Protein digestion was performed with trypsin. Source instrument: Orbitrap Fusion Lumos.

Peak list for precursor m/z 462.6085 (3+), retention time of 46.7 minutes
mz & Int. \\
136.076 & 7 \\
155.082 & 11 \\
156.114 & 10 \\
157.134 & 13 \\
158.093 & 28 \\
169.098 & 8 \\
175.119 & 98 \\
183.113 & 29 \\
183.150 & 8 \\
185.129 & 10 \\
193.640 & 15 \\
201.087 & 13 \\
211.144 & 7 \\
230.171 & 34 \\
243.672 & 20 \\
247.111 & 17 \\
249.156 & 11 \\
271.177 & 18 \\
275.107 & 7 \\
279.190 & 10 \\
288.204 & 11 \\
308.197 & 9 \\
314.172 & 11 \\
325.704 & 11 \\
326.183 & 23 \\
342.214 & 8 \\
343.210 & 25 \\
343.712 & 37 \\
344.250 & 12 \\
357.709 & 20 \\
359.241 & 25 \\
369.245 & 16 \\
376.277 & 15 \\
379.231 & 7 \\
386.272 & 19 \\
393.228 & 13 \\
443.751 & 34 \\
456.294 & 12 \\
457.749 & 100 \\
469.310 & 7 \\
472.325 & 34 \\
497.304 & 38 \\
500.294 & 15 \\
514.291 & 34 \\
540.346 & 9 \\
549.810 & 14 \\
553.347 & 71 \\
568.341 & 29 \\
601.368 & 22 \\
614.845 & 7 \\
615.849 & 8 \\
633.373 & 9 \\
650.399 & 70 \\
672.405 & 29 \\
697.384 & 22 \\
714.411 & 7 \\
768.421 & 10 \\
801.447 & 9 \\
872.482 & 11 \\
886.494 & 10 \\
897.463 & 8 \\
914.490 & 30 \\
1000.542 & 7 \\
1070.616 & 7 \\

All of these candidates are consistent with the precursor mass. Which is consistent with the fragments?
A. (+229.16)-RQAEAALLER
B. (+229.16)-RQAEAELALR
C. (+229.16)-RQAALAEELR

Which one? B, (+229.16)-RQAEAELALR.

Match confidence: 99%
Peak labels:
mz,ion
157.13,int(LA-CO)
158.09,y1-NH3
175.12,y1
185.13,int(LA)
193.64,b1²⁺
201.09,int(AE)
230.17,tag ion
249.16,b2-NH3²⁺
271.18,y2-NH3
288.20,y2
314.17,int(AEL)
342.21,y3-NH3
357.71,b4²⁺
359.24,y3
386.27,b1
393.23,b5²⁺
457.75,b6²⁺
472.33,y4
497.30,b2-NH3
514.29,b7²⁺
549.81,b8²⁺
568.34,b3-NH3
601.37,y5
672.41,y6
697.38,b4-NH3
714.41,b4
768.42,b5-NH3
801.45,y7
872.48,y8
886.49,a6
897.46,b6-NH3
914.49,b6
1000.54,y9